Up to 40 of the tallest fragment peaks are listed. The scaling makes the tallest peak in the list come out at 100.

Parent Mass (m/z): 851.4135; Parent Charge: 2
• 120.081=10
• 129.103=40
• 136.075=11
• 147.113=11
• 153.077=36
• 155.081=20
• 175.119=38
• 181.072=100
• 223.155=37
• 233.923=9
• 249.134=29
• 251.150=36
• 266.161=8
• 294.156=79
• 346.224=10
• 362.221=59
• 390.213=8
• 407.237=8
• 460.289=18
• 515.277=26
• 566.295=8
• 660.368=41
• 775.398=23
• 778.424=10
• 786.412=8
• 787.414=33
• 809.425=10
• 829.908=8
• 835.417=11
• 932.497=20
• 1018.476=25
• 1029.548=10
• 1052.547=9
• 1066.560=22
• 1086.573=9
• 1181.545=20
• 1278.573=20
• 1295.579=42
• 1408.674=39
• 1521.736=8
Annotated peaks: {"y1 +R": 175.119, "y4 +LAT": 460.289, "y6 +AE": 660.368, "y7 +D": 775.398, "y9 +QD": 1018.476, "y10 +Y": 1181.545, "y11 +N": 1295.579, "y12 +I": 1408.674, "y13 +L": 1521.736, "b1 +(carb)-H": 181.072, "b2 +L": 294.156, "b3 +I": 407.237, "y11-NH3": 1278.573, "a1": 153.077, "a2": 266.161, "imm Y": 136.075}
Putative peptide: (carb)-HLINYQDDAELATR, probability 99%
Mods: carbamylation on the N-terminus | Elemental formula: C72H112N22O26 | Calculated monoisotopic mass: 1700.8118 Da | Matched intensity: 53% | Cleavages seen: 9 of 13 | Residues whose order the peaks leave open: Q6-D7, A9-E10, L11-T13

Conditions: The specimen is from Homo sapiens. Recorded for this sample: material: lung tissue; clinical group: lung squamous cell carcinoma tumor; method: label-free LC-MS/MS, Q Exactive, basic reversed-phase fractionation; fraction: bRPLC fraction 04. Fragmented using HCD.